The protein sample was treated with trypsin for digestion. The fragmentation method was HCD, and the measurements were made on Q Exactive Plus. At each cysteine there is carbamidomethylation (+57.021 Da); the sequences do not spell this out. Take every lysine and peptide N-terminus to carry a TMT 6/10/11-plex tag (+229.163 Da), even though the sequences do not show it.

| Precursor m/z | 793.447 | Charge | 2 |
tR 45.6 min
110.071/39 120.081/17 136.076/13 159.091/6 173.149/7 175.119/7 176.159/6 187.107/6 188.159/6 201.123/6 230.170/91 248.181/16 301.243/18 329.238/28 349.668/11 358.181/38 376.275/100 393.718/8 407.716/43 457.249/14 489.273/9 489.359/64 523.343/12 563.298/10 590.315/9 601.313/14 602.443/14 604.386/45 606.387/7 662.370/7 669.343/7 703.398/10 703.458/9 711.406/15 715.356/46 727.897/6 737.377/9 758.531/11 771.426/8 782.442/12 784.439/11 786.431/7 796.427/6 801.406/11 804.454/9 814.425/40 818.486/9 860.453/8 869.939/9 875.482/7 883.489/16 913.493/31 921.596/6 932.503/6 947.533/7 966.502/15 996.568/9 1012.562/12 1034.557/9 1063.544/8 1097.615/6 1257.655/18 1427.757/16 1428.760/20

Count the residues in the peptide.
It contains 10 residues.

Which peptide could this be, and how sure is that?
VCTLTAGMFK [firm]

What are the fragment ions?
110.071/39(unassigned) 120.081/17(imm F) 136.076/13(unassigned) 159.091/6(unassigned) 173.149/7(unassigned) 175.119/7(unassigned) 176.159/6(unassigned) 187.107/6(unassigned) 188.159/6(unassigned) 201.123/6(unassigned) 230.170/91(intact tag) 248.181/16(unassigned) 301.243/18(a1) 329.238/28(b1) 349.668/11(unassigned) 358.181/38(unassigned) 376.275/100(y1) 393.718/8(unassigned) 407.716/43(unassigned) 457.249/14(unassigned) 489.273/9(b2) 489.359/64(unassigned) 523.343/12(y2) 563.298/10(unassigned) 590.315/9(b3) 601.313/14(unassigned) 602.443/14(unassigned) 604.386/45(unassigned) 606.387/7(unassigned) 662.370/7(unassigned) 669.343/7(unassigned) 703.398/10(b4) 703.458/9(unassigned) 711.406/15(y4) 715.356/46(unassigned) 727.897/6(unassigned) 737.377/9(unassigned) 758.531/11(unassigned) 771.426/8(unassigned) 782.442/12(y5) 784.439/11(precursor-H2O++) 786.431/7(b5-H2O) 796.427/6(unassigned) 801.406/11(unassigned) 804.454/9(b5) 814.425/40(unassigned) 818.486/9(unassigned) 860.453/8(unassigned) 869.939/9(unassigned) 875.482/7(b6) 883.489/16(y6) 913.493/31(unassigned) 921.596/6(unassigned) 932.503/6(b7) 947.533/7(unassigned) 966.502/15(unassigned) 996.568/9(y7) 1012.562/12(unassigned) 1034.557/9(unassigned) 1063.544/8(b8) 1097.615/6(y8) 1257.655/18(y9) 1427.757/16(unassigned) 1428.760/20(unassigned)

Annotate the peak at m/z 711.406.
The peak at m/z 711.406 is the ion y4, which here means the last 4 residues (GMFK), charge 1+.

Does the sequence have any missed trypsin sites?
No missed sites.

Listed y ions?
y1, y2, y4, y5, y6, y7, y8 and y9.

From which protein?
DedA family protein (DQK91_06915, A0A6P1ZIN1), residues 124 to 133.